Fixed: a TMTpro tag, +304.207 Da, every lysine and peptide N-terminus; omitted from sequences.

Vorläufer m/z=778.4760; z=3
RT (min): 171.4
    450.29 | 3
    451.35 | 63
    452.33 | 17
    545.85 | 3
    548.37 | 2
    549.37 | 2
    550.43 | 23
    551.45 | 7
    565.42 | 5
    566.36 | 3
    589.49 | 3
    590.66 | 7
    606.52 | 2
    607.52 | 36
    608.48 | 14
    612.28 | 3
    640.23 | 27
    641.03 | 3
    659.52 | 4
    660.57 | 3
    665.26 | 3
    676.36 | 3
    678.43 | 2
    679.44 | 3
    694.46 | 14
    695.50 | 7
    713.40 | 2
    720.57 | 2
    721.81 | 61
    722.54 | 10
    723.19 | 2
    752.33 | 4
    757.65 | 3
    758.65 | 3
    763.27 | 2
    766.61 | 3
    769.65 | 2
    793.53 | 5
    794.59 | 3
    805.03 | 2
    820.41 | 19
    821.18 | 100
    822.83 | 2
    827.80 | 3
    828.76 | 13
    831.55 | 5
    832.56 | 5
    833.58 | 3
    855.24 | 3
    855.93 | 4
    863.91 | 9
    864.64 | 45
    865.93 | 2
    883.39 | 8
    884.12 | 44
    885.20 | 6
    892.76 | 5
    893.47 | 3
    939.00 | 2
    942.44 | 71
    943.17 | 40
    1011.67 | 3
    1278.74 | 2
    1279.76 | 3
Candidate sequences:
* IGALLPYFVYVVSGVK	99%
Modifications: only the fixed ones; Mass error: +0.3 ppm; Explained intensity: 50%; Bond coverage: 8 of 15; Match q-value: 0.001; Source protein: TAF6-like RNA polymerase II p300/CBP-associated factor-associated factor 65 kDa subunit 6L (TAF6L, Q9Y6J9); Position in protein: 189-204; Protein's organism: Homo sapiens; Observed mass: 2332.406 Da; Residues the ladder does not order: I1-L4, L5-V9
Labelled peaks:
    450.29 | 3 (unknown)
    451.35 | 63 (y1)
    452.33 | 17 (y1 isotope)
    545.85 | 3 (unknown)
    548.37 | 2 (unknown)
    549.37 | 2 (unknown)
    550.43 | 23 (y2)
    551.45 | 7 (y2 isotope)
    565.42 | 5 (unknown)
    566.36 | 3 (unknown)
    589.49 | 3 (unknown)
    590.66 | 7 (unknown)
    606.52 | 2 (unknown)
    607.52 | 36 (y3)
    608.48 | 14 (y3 isotope)
    612.28 | 3 (unknown)
    640.23 | 27 (b9 2+)
    641.03 | 3 (unknown)
    659.52 | 4 (b4)
    660.57 | 3 (unknown)
    665.26 | 3 (unknown)
    676.36 | 3 (unknown)
    678.43 | 2 (unknown)
    679.44 | 3 (unknown)
    694.46 | 14 (y4)
    695.50 | 7 (y4 isotope)
    713.40 | 2 (unknown)
    720.57 | 2 (unknown)
    721.81 | 61 (b10 2+)
    722.54 | 10 (unknown)
    723.19 | 2 (unknown)
    752.33 | 4 (unknown)
    757.65 | 3 (unknown)
    758.65 | 3 (unknown)
    763.27 | 2 (unknown)
    766.61 | 3 (unknown)
    769.65 | 2 (unknown)
    793.53 | 5 (y5)
    794.59 | 3 (y5 isotope)
    805.03 | 2 (unknown)
    820.41 | 19 (b12 2+)
    821.18 | 100 (unknown)
    822.83 | 2 (unknown)
    827.80 | 3 (unknown)
    828.76 | 13 (unknown)
    831.55 | 5 (unknown)
    832.56 | 5 (unknown)
    833.58 | 3 (unknown)
    855.24 | 3 (unknown)
    855.93 | 4 (unknown)
    863.91 | 9 (b13 2+)
    864.64 | 45 (unknown)
    865.93 | 2 (unknown)
    883.39 | 8 (unknown)
    884.12 | 44 (unknown)
    885.20 | 6 (unknown)
    892.76 | 5 (unknown)
    893.47 | 3 (unknown)
    939.00 | 2 (unknown)
    942.44 | 71 (b15 2+)
    943.17 | 40 (unknown)
    1011.67 | 3 (unknown)
    1278.74 | 2 (b9)
    1279.76 | 3 (unknown)

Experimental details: Taxon: Homo sapiens. Experimental condition: strain: HEK293T; material: cultured cells; extract: AHA-labelled newly synthesized proteins, streptavidin enrichment. The protein sample was treated with trypsin for digestion. Recorded with CID fragmentation (instrument: Orbitrap Fusion Lumos). Fragments were measured at unit resolution, so match them within 0.5 m/z.